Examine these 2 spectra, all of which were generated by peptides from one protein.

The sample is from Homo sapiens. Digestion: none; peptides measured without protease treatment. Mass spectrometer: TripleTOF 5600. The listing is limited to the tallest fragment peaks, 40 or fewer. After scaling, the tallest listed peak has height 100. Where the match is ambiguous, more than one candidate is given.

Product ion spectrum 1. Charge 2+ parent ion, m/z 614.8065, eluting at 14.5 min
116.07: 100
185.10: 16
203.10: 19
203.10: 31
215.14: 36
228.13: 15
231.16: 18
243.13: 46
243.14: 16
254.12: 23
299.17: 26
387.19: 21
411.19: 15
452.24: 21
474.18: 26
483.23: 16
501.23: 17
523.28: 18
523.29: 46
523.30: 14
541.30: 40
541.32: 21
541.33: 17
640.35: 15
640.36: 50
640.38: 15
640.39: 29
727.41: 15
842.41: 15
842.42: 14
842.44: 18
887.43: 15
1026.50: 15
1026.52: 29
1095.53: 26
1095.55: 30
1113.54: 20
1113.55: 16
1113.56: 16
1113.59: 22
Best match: ELVQAVSDPSSP
Reliability: very strong
Fragment assignments: y1 (116.07), b6 (640.36), b2 (243.13), b5-H2O (523.29), b5 (541.30), a2 (215.14), y2 (203.10), b10 (1026.52), b11-H2O (1095.53), VQA internal (299.17), b4-H2O (452.24), y4 (387.19), y2-H2O (185.10), b11 (1113.55), b7 (727.41), VQ internal (228.13), y9 (887.43), b8 (842.42)

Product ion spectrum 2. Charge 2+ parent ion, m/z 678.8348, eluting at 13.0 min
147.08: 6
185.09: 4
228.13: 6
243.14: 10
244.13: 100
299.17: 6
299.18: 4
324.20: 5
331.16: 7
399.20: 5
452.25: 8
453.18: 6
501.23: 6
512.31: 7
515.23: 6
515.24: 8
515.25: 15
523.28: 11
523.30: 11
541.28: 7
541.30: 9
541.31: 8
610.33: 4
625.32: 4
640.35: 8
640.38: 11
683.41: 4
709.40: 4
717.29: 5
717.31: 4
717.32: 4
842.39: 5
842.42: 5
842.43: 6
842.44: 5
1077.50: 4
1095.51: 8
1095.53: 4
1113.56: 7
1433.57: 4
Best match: ELVQAVSDPSSPQ
Reliability: very strong
Fragment assignments: y2 (244.13), b5-H2O (523.28), b2 (243.14), b5 (541.30), b4-H2O (452.25), b6 (640.35), y5 (515.24), y3 (331.16), b11 (1113.56), b8 (842.43), y1 (147.08), VQA internal (299.17), VQ internal (228.13), b3-H2O (324.20), b11-H2O (1095.53), y7 (717.31), PS internal (185.09), b7-H2O (709.40)

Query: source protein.
Tripeptidyl-peptidase 1 (TPP1, O14773).

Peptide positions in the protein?
ELVQAVSDPSSP (63-74), ELVQAVSDPSSPQ (63-75).

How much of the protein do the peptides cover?
The sequence coverage is 13 of 563 residues, equal to 2%.